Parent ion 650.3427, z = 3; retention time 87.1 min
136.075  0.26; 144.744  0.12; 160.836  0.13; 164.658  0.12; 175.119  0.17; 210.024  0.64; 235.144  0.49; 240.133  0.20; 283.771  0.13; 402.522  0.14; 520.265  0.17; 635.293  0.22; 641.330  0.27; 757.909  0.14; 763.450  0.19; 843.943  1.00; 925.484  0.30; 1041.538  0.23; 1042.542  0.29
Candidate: VYTAPRPLMALTN(+0.98)GKC(+57.02)R
P(correct): 0.90
Modifications: deamidation on N13 and carbamidomethylation on C16
Theoretical neutral mass: 1948.0023 Da
Precursor error: +2.0 ppm
Explained intensity: 53%
Bond coverage: 6 of 16
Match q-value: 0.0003
Assignments: immonium Y (136.075), y1 (175.119), a2 (235.144), y4 (520.265), y5 (635.293), y13++ (757.909), y15++ (843.943), y16++ (925.484)

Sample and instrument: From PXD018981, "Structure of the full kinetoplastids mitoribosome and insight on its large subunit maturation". The study's record names Leishmania tarentolae and Trypanosoma cruzi cruzi. Cleavage enzyme: trypsin. What were the spectra measured on? Q Exactive.